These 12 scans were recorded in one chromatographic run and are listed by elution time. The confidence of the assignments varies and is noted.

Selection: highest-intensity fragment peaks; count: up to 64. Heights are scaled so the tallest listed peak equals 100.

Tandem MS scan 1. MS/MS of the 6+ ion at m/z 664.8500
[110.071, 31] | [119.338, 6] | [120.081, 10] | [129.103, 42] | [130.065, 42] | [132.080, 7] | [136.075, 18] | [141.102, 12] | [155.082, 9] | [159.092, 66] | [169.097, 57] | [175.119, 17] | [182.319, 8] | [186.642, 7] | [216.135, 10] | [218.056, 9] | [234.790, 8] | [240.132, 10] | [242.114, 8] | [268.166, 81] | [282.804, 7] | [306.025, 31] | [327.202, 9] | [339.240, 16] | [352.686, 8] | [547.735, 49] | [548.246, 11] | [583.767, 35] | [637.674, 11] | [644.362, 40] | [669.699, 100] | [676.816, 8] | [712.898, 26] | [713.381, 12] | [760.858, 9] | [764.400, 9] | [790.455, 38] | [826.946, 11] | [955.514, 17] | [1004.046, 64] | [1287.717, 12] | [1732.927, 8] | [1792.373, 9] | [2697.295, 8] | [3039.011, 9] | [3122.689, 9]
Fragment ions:
175.119,y1+ +R
790.455,y6+
1287.717,y11+
644.362,y11++
712.898,y12++ +H
826.946,y14++ +ID
955.514,y17++ +GSL
1004.046,y18++ +P
669.699,y18+++
764.400,b7+
548.246,b10++ +GC(cam)N
583.767,b11++ +A
676.816,b13++ +VS
760.858,b14-H2O++
141.102,internal AP-CO
155.082,internal PG
169.097,internal AP
240.132,internal APA
242.114,internal PGS
268.166,internal PAV
110.071,imm. H
136.075,imm. Y
159.092,imm. W
Interpretation: INNAHTIGC(cam)NAVSWAPAVVPGSLIDHPSGQKPNYIKR isolated at M+2
Posterior probability: 0.90
Not ruled out: none found
Mods: carbamidomethylation on C9
Calculated monoisotopic mass: 3981.0432 Da
Matched intensity: 67%
Species: Homo sapiens
Neutral mass: 3983.056 Da (M+2 peak)
Stretches of unproven order: I1-I7, G8-N10, V12-S13, W14-V19, G21-L23, I24-D25, P27-K31, P32-K36

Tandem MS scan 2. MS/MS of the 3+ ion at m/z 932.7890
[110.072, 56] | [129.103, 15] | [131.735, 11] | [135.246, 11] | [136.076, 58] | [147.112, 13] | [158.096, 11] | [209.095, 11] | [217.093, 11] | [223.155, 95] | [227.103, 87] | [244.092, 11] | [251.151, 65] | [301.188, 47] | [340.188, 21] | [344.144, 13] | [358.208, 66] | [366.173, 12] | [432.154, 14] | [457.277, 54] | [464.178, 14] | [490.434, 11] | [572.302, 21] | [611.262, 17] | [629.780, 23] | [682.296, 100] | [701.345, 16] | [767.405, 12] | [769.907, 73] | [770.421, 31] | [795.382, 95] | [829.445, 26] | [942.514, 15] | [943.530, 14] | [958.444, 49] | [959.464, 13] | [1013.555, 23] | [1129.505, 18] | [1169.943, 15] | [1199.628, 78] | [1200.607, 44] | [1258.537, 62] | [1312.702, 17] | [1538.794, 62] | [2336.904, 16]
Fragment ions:
147.112,y1+ +K
301.188,y3+ +PG
358.208,y4+ +G
457.277,y5+ +V
572.302,y6+ +D
701.345,y7+ +E
829.445,y8+ +K
942.514,y9+ +L
1013.555,y10+ +A
1199.628,y12+ +GE
1312.702,y13+ +I
1538.794,y15+ +PE
769.907,y15++
251.151,b2+ +HI
366.173,b3+ +D
611.262,b5+ +C(pam)A
682.296,b6+ +A
795.382,b7+ +I
958.444,b8+ +Y
1129.505,b10+ +GN
1258.537,b11+ +E
629.780,b11++
129.103,y1-H2O+
223.155,a2+
227.103,internal EP
244.092,internal NE
340.188,internal PEI
344.144,internal EDV
432.154,internal DC(pam)AA
464.178,internal YGNE
110.072,imm. H
136.076,imm. Y
Interpretation: HIDC(pam)AAIYGNEPEIGEALKEDVGPGK
Posterior probability: 0.75
Not ruled out: none found
Neutral mass: 2795.345 Da

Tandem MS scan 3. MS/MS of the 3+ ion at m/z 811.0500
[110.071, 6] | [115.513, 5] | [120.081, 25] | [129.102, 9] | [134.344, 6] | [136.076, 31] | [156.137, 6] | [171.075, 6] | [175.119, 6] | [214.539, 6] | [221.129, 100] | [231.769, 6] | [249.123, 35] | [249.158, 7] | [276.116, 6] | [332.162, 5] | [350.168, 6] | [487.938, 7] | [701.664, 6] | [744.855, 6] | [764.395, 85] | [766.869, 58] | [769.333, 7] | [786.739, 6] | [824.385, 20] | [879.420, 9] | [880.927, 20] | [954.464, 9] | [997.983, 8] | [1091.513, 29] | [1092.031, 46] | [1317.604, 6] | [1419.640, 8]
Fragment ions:
175.119,y1+ +R
764.395,y6+
879.420,y7+ +D
1091.513,y9+ +PD
766.869,y13++
824.385,y14++ +N(deam)
880.927,y15++ +L
954.464,y16++ +F
997.983,y17++ +S
1092.031,y19++ +TS
249.123,b2+ +TF
350.168,b3+ +T
332.162,b3-H2O+
221.129,a2+
120.081,imm. F
136.076,imm. Y
Interpretation: TFTSSFLN(deam)SRPTPDDPYEVTR
Posterior probability: 0.99
Not ruled out: none found
Mods: deamidation on N8
Calculated monoisotopic mass: 2430.1339 Da
Matched intensity: 82%
Species: Homo sapiens
Neutral mass: 2430.128 Da
Stretches of unproven order: T1-F2, S9-T12, P13-D14, P16-T20

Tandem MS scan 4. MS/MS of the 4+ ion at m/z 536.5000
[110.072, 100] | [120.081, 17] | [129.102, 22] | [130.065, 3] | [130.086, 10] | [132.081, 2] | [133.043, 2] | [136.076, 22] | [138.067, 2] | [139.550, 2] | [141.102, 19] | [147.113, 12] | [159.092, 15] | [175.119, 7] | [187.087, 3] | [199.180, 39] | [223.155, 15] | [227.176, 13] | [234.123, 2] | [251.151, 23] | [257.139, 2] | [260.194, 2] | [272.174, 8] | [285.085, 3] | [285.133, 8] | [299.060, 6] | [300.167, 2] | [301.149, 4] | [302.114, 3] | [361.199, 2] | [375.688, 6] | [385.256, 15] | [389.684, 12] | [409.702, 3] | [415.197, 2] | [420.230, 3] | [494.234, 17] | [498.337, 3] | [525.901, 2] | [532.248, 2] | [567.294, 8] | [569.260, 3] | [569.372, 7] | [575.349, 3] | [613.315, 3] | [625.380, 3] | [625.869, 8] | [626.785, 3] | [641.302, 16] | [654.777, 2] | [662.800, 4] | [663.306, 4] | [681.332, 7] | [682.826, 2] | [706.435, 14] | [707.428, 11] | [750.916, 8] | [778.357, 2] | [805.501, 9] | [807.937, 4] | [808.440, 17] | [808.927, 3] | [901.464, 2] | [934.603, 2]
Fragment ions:
147.113,y1+ +K
260.194,y2+ +L
420.230,y3+ +C(cam)
567.294,y4+ +F
681.332,y5+ +N
409.702,y6++ +H
569.260,y9++ +GFD
626.785,y10++ +N(deam)
251.151,b2+ +HL
494.234,b4+ +QD
641.302,b5+ +F
778.357,b6+ +H
389.684,b6++
532.248,b9++ +LN(deam)G
663.306,b11++ +FD
129.102,y1-H2O+
130.086,y1-NH3+
361.199,b3-H2O+
654.777,b11-NH3++
223.155,a2+
257.139,internal FH-CO
285.133,internal FH
110.072,imm. H
120.081,imm. F
133.043,imm. C(cam)
Interpretation: HLQDFHLN(deam)GFDHNFC(cam)LK
Posterior probability: 0.90
Not ruled out: HLQDFHLNGFDHNFC(cam)LK isolated at M+1 (0.05)
Mods: deamidation on N8 and carbamidomethylation on C15
Calculated monoisotopic mass: 2141.9741 Da
Matched intensity: 51%
Species: Homo sapiens
Neutral mass: 2141.971 Da
Stretches of unproven order: H1-L2, Q3-D4, F10-D11

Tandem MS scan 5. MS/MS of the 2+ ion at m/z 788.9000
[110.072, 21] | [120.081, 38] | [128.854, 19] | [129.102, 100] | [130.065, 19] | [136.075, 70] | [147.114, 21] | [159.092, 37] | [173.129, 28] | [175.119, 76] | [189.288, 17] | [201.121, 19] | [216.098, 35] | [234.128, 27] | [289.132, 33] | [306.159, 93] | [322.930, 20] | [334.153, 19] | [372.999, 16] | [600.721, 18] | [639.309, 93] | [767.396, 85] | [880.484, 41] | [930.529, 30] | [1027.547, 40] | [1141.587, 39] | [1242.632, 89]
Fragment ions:
175.119,y1+ +R
639.309,y5+
767.396,y6+ +K
880.484,y7+ +L
1027.547,y8+ +F
1141.587,y9+ +N
1242.632,y10+ +T
334.153,b2+ +WF
306.159,a2+
216.098,internal TN
120.081,imm. F
136.075,imm. Y
159.092,imm. W
Interpretation: WFTNFLKTEAYR isolated at M+1
Posterior probability: 0.99
Not ruled out: none found
Mods: none
Calculated monoisotopic mass: 1574.7882 Da
Matched intensity: 66%
Species: Homo sapiens
Neutral mass: 1575.785 Da (M+1 peak)
Stretches of unproven order: W1-F2, T8-Y11

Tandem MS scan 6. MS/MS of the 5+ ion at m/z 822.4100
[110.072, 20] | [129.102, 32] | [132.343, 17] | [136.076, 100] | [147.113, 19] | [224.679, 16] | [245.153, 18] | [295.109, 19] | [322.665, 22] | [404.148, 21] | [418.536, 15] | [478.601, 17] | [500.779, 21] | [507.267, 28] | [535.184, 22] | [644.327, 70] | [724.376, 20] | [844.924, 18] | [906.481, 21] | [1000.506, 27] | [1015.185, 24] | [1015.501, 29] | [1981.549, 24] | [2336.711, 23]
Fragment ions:
507.267,y4+
644.327,y5+ +H
322.665,y5++
500.779,y9++
844.924,y17++
404.148,b3-H2O+
535.184,b4-H2O+
295.109,internal YM
110.072,imm. H
136.076,imm. Y
Interpretation: EEYMLNNAVGSC(cam)QKPYVALIHGITM(ox)GGGVGLSVHGQFR isolated at M+2
Posterior probability: 0.45
Not ruled out: EEYMLN(deam)NAVGSC(cam)QKPYVALIHGITM(ox)GGGVGLSVHGQFR isolated at M+1 (0.05); EEYMLNN(deam)AVGSC(cam)QKPYVALIHGITM(ox)GGGVGLSVHGQFR isolated at M+1 (0.05)
Neutral mass: 4107.014 Da (M+2 peak)

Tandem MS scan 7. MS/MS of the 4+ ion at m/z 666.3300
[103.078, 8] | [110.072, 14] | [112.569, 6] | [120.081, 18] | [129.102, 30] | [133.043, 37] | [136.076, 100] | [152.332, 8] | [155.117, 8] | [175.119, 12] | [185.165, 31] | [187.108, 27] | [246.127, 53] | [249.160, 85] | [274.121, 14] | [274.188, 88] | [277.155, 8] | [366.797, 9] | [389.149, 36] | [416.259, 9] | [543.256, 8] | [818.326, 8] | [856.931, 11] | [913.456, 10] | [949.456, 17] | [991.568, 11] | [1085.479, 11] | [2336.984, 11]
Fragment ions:
175.119,y1+ +R
274.188,y2+ +V
991.568,y8+
913.456,y15++
277.155,b2+ +YI
949.456,b8+
249.160,a2+
389.149,internal C(cam)LD
110.072,imm. H
120.081,imm. F
133.043,imm. C(cam)
136.076,imm. Y
Interpretation: YIC(cam)LDVANGYSEHFVEFVKDVR isolated at M+2
Posterior probability: 0.65
Not ruled out: YIC(cam)LDVAN(deam)GYSEHFVEFVKDVR isolated at M+1 (0.25)
Species: Homo sapiens
Neutral mass: 2661.291 Da (M+2 peak)

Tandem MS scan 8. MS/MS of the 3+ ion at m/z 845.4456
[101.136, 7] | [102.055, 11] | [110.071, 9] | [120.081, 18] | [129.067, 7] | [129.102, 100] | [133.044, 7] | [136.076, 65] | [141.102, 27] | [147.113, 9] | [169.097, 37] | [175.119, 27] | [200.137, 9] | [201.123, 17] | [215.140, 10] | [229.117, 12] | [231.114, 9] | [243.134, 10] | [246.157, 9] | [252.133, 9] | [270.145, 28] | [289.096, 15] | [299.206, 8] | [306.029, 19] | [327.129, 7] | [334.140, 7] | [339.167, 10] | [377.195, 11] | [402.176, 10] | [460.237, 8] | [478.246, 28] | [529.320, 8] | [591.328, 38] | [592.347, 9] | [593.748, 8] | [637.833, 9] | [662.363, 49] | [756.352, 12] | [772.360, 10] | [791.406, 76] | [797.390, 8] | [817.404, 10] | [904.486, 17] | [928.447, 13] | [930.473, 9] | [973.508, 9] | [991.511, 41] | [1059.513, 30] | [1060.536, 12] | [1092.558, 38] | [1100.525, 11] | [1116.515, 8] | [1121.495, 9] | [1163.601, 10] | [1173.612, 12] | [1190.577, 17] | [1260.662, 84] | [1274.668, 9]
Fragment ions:
175.119,y1+ +R
246.157,y2+ +A
377.195,y3+ +M
478.246,y4+ +T
591.328,y5+ +L
662.363,y6+ +A
791.406,y7+ +E
904.486,y8+ +L
991.511,y9+ +S
1092.558,y10+ +T
1163.601,y11+ +A
1260.662,y12+ +P
200.137,b2+ +AK
299.206,b3+ +V
529.320,b5+ +MV
817.404,b7+ +C(cam)Q
930.473,b8+ +L
1059.513,b9+ +E
460.237,y4-H2O+
231.114,y4-NH3++
973.508,y9-H2O+
141.102,b3-H2O++
169.097,internal PA
201.123,internal SL
215.140,internal IT
243.134,internal LE
252.133,internal TPA-H2O
270.145,internal TPA
289.096,internal C(cam)Q
402.176,internal C(cam)QL
102.055,imm. E
133.044,imm. C(cam)
Interpretation: AKVMVC(cam)QLEITPATSLEALTMAR isolated at M+1
Posterior probability: 0.99
Not ruled out: none found
Mods: carbamidomethylation on C6
Calculated monoisotopic mass: 2532.3114 Da
Matched intensity: 63%
Species: Homo sapiens
Neutral mass: 2533.315 Da (M+1 peak)
Stretches of unproven order: A1-K2, M4-V5, C6-Q7, I10-T11

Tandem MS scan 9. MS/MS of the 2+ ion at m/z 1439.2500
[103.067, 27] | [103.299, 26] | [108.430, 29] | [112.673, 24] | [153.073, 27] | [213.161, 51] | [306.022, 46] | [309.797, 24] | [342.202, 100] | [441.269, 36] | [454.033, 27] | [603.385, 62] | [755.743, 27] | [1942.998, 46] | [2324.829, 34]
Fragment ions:
603.385,y6+
1942.998,y18+
213.161,b2+ +VL
342.202,b3+ +E
441.269,b4+ +V
Interpretation: VLEVYTTQPGVQFYTGN(deam)FLDGTLKGK isolated at M+1
Posterior probability: 0.35
Not ruled out: VLEVYTTQPGVQ(deam)FYTGNFLDGTLKGK isolated at M+1 (0.15); VLEVYTTQPGVQFYTGNFLDGTLKGK isolated at M+2 (0.05)
Neutral mass: 2876.485 Da (M+1 peak)

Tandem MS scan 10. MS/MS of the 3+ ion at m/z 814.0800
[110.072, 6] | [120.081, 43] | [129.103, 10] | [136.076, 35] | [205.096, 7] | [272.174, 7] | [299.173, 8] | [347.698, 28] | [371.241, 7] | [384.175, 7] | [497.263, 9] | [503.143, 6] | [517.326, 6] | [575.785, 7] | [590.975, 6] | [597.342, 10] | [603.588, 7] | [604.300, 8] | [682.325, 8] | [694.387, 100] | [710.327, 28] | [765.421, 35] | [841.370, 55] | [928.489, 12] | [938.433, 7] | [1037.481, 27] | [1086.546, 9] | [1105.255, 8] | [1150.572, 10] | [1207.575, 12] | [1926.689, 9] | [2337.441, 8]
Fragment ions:
272.174,y2+ +PR
371.241,y3+ +V
597.342,y5+ +PE
299.173,y5++
694.387,y6+ +P
347.698,y6++
765.421,y7+ +A
928.489,y8+ +Y
1086.546,y10+ +GT
710.327,b6+
841.370,b7+ +M
938.433,b8+ +P
1037.481,b9+ +V
1150.572,b10+ +L
575.785,b10++
1207.575,b11+ +G
604.300,b11++
205.096,internal GF
110.072,imm. H
120.081,imm. F
136.076,imm. Y
Interpretation: (+26)-LNDGHFMPVLGFGTYAPPEVPR
Posterior probability: 0.80
Not ruled out: none found
Neutral mass: 2439.218 Da

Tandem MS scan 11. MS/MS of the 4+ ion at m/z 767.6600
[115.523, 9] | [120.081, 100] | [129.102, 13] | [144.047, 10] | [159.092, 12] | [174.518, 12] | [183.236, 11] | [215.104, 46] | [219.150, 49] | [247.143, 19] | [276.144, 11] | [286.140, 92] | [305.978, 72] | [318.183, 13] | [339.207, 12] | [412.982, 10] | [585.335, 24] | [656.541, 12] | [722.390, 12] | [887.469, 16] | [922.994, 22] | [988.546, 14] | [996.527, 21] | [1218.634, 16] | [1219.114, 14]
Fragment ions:
585.335,y5+
722.390,y6+ +H
887.469,y15++
922.994,y16++ +A
996.527,y17++ +F
215.104,b2+ +VD
286.140,b3+ +A
129.102,y1-H2O+
219.150,internal VF-CO
247.143,internal VF
120.081,imm. F
159.092,imm. W
Interpretation: VDAVFVGTGDLFAAMLLAWTHKHPNNLK isolated at M+2
Posterior probability: 0.90
Not ruled out: none found
Mods: none
Calculated monoisotopic mass: 3064.5957 Da
Matched intensity: 67%
Species: Homo sapiens
Neutral mass: 3066.611 Da (M+2 peak)
Stretches of unproven order: V1-D2, V4-L11, A14-K22, P24-K28

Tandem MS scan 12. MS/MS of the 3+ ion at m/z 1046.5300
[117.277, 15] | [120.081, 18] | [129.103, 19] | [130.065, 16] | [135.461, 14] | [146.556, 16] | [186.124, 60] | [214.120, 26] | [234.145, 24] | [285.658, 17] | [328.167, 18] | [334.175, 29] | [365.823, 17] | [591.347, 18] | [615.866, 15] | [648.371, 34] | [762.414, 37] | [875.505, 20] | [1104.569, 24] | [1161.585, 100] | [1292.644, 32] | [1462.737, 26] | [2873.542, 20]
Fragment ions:
234.145,y2+ +SK
591.347,y5+ +PLF
648.371,y6+ +G
762.414,y7+ +N
875.505,y8+ +I
1104.569,y11+ +GGD
1161.585,y12+ +G
1292.644,y13+ +M
1462.737,y15+ +GL
214.120,b2+ +NV
328.167,b3+ +N
129.103,y1-H2O+
186.124,a2+
334.175,internal LYG
120.081,imm. F
Interpretation: NVNC(cam)LALDGRWVLYGLMGGGDINGPLFSK isolated at M+1
Posterior probability: 0.85
Not ruled out: none found
Mods: carbamidomethylation on C4
Calculated monoisotopic mass: 3135.5634 Da
Matched intensity: 79%
Species: Homo sapiens
Neutral mass: 3136.568 Da (M+1 peak)
Stretches of unproven order: N1-V2, C4-Y14, G15-L16, G19-D21, P25-F27, S28-K29

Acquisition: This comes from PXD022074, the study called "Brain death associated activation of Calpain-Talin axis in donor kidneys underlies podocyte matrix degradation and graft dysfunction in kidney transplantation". Sampled organism(s): Homo sapiens. Biopsies homogenised in RIPA with inhibitors; pools of five per outcome separated by SDS-PAGE, lanes cut into horizontal slices, in-gel reduction, alkylation and trypsin digestion; nano-UHPLC-MS/MS on Q Exactive HF, label-free. Recorded for this sample: run type: fraction series; material: kidney cortex biopsy, pooled; fraction: gel slice 16. The proteins had been digested by trypsin. Recorded on Q Exactive HF.